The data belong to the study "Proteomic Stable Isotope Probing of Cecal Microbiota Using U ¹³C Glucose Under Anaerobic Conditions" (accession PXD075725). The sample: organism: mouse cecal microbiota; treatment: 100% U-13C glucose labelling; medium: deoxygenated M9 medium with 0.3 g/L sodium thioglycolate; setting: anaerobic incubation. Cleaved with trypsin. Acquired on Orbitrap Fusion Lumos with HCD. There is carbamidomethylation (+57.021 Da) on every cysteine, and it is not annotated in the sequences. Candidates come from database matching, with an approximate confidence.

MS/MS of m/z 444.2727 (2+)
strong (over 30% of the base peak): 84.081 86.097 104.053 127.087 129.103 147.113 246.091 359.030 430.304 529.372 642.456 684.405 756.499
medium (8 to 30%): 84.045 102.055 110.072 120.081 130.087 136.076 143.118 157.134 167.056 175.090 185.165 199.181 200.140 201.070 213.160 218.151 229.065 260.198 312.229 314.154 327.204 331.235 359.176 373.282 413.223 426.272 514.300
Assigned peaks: 147.113 -> y1, 218.151 -> y2, 331.235 -> y3, 430.304 -> y4, 529.372 -> y5, 642.456 -> y6, 756.499 -> y7, 246.091 -> b2, 359.176 -> b3, 129.103 -> y1-18, 130.087 -> y1-17, 200.140 -> y2-18, 229.065 -> b2-17, 185.165 -> int IV-28, 213.160 -> int IV, 312.229 -> int IVV, 327.204 -> int NIV, 426.272 -> int NIVV, 84.081 -> immonium K-17, 86.097 -> immonium L/I, 104.053 -> immonium M
Best candidate: MNIVVLAK
Estimated confidence: very high, 99%
Formula: C40H74N10O10S; Theoretical neutral mass: 886.5310 Da; Precursor mass error: -0.2 ppm; Share of listed intensity explained: 65%; Precursor neutral mass: 886.531 Da